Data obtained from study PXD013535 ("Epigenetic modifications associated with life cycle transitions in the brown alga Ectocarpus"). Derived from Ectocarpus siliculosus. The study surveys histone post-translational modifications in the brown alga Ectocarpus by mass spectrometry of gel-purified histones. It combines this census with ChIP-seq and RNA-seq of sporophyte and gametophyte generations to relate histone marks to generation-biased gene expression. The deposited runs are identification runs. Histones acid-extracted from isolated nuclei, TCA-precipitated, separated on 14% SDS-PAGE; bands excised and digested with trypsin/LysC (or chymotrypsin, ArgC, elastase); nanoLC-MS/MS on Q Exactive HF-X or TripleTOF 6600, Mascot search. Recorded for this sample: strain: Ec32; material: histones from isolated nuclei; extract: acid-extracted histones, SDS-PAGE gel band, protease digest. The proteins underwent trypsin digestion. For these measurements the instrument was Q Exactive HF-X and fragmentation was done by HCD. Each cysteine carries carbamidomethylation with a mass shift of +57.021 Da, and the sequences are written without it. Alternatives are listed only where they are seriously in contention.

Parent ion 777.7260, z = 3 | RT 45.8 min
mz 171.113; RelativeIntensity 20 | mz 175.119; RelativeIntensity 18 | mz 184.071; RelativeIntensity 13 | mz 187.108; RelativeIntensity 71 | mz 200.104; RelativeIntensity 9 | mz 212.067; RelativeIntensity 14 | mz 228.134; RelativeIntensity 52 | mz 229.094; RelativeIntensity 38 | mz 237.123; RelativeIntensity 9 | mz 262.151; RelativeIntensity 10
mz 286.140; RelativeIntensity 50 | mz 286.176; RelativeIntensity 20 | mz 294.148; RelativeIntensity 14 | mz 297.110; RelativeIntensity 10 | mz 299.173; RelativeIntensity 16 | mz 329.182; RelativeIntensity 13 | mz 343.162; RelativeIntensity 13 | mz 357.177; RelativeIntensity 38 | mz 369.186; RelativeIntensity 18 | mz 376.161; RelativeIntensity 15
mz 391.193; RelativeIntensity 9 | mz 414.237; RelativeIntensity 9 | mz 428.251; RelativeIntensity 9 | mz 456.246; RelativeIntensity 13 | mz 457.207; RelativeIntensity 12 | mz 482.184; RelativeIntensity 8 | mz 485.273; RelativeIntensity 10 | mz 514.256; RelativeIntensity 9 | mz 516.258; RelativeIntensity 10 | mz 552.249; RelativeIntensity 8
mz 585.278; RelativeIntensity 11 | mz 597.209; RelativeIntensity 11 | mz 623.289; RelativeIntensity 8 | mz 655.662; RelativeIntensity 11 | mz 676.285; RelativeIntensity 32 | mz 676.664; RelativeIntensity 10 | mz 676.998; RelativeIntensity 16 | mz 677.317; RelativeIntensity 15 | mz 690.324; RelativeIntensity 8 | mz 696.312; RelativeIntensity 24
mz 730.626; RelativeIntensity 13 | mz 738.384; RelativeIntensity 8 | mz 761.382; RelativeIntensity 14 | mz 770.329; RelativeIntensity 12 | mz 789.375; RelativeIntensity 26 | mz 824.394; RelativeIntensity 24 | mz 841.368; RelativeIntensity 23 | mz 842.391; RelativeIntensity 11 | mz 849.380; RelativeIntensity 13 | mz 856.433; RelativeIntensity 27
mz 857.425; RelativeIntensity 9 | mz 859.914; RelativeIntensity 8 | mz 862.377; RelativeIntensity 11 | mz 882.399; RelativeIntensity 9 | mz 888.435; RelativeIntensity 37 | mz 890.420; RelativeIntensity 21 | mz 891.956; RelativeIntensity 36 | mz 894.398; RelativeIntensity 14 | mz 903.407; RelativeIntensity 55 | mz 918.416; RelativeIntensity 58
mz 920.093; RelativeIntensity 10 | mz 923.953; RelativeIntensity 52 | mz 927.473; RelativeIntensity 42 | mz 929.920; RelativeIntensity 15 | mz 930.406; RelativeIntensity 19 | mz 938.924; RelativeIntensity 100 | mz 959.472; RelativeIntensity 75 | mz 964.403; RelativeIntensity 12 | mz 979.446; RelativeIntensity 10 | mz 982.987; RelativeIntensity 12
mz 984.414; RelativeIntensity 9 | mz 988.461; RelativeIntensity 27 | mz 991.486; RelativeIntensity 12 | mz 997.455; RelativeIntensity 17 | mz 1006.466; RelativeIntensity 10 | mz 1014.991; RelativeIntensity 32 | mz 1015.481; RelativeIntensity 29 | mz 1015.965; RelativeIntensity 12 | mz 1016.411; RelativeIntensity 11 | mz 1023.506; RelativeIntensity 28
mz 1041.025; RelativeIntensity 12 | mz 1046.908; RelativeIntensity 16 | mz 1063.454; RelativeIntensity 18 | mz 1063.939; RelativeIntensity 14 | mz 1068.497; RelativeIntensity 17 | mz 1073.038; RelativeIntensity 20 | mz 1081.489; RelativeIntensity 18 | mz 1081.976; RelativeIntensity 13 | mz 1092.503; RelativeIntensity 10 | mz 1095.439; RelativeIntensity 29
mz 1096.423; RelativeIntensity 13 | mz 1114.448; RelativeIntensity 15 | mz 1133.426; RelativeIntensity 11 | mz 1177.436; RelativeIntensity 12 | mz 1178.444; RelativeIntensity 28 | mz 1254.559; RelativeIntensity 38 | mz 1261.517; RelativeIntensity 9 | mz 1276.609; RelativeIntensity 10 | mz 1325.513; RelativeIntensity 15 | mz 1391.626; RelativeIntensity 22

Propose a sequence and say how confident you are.
SVVQAAGAGDAKALKDSYAAYM(+15.99)K (prob. 0.99)

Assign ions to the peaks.
187.11 (b2) | 200.10 (internal-AAG) | 286.18 (b3) | 294.15 (y2) | 299.17 (internal-VQA) | 414.24 (b4) | 428.25 (internal-ALKD) | 457.21 (y3) | 485.27 (b5) | 738.38 (y13++) | 824.39 (y15++) | 849.38 (y7) | 856.43 (y17-CH4SO++) | 859.91 (y16++) | 888.44 (y17++) | 891.96 (y18-CH4SO++) | 923.95 (y18++) | 927.47 (y19-CH4SO++) | 959.47 (y19++) | 964.40 (y8) | 1014.99 (y20-NH3++) | 1023.51 (y20++) | 1073.04 (y21++) | 1092.50 (y9) | 1276.61 (y11)
Probably co-isolated: GIDAVAGTNAAHGEAGVAYTDESR, charge 3, m/z 778.03; its peaks: 171.11 (b2) | 175.12 (y1) | 262.15 (y2) | 286.14 (b3) | 357.18 (b4) | 391.19 (y3) | 456.25 (b5) | 770.33 (y6) | 841.37 (y7) | 997.46 (y9) | 1068.50 (y10) | 1254.56 (y12) | 1391.63 (y13)